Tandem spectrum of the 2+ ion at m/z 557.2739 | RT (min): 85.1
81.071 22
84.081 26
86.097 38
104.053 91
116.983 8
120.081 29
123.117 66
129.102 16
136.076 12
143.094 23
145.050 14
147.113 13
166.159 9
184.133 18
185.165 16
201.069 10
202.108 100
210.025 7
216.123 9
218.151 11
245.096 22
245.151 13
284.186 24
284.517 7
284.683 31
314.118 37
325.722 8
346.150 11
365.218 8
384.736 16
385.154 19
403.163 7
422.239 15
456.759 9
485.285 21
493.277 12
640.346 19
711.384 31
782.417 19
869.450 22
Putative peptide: (ac)-AMSAAFAGFAK [firm, 99%]
Mods: acetylation on the N-terminus | Elemental formula: C51H76N12O14S | Calculated monoisotopic mass: 1112.5325 Da | Intensity explained: 45% | Protein match: Uncharacterized protein (Esi_0035_0076, D7FYU4) | Protein's organism: Ectocarpus siliculosus | Observed mass: 1112.533 Da
Fragment annotation: 104.053: imm M, 314.118: b3-H2O, 711.384: y7, 120.081: imm F, 84.081: imm K-NH3, 869.450: y9, 245.096: b2, 640.346: y6, 385.154: b4-H2O, 782.417: y8, 129.102: y1-H2O, 422.239: y4, 147.113: y1, 493.277: y5, 218.151: y2, 365.218: y3, 403.163: b4

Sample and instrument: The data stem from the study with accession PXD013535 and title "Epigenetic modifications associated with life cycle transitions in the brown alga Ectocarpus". Biological source: Ectocarpus siliculosus. Sample details: strain: Ec32; material: histones from isolated nuclei; extract: acid-extracted histones, SDS-PAGE gel band, protease digest. Digestion protease: trypsin. Which instrument and fragmentation? Q Exactive HF-X and HCD.